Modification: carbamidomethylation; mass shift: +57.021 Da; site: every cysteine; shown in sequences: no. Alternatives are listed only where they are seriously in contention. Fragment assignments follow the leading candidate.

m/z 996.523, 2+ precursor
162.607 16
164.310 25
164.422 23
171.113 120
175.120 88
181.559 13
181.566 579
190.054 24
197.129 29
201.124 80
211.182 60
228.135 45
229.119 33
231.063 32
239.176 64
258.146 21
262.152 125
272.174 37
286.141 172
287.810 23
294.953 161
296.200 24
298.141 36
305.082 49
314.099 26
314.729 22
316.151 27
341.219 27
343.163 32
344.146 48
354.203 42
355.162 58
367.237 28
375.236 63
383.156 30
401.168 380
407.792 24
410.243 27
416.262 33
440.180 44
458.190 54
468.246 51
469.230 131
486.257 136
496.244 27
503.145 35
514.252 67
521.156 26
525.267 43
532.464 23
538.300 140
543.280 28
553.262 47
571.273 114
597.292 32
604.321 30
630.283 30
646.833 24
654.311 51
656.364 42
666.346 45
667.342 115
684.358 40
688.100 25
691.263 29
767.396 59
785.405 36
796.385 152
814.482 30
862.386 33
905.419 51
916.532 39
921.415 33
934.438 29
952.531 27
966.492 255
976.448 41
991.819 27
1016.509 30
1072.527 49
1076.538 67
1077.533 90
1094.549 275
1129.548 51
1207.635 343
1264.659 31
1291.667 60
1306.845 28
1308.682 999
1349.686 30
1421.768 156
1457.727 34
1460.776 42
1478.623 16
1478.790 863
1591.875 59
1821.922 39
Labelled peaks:
b2	171.113
y1	175.120
int(IS)	201.124
int(LD)	229.119
int(DD)	231.063
a3	258.146
y2	262.152
b3	286.141
int(LDD)	344.146
y3	375.236
b4-H2O	383.156
b4	401.168
a5	486.257
b5-H2O	496.244
b5	514.252
y4	538.300
a6	543.280
b6-H2O	553.262
b6	571.273
y9 2+	604.321
a7	656.364
b7-H2O	666.346
y5	667.342
b7	684.358
b8-H2O	767.396
b8	785.405
y6	796.385
y7	966.492
y8-H2O	1076.538
y8-NH3	1077.533
y8	1094.549
y9	1207.635
y10-NH3	1291.667
y10	1308.682
y11	1421.768
y12-H2O	1460.776
y12	1478.790
y13	1591.875
y15	1821.922
Candidate sequences:
* GLDDIGITLQK(ac)EEYISR (confidence 99%)
Mods: acetylation on K11; Theoretical neutral mass: 1991.0211 Da; Bonds covered: 15 of 16; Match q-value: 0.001; Protein match: 3-isopropylmalate dehydratase (LEU1, P07264); Neutral mass: 1991.031 Da; Residues whose order the peaks leave open: G1-L2

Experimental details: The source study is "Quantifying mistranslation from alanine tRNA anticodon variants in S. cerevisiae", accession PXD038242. The sample was sourced from Saccharomyces cerevisiae. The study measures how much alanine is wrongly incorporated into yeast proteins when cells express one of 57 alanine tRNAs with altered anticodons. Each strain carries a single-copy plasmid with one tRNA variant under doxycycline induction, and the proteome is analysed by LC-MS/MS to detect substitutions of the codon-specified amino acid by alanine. The sample: material: cells; medium: medium lacking leucine and uracil. The peptides come from proteins digested with trypsin. How were the spectra acquired? On Orbitrap Eclipse, using HCD.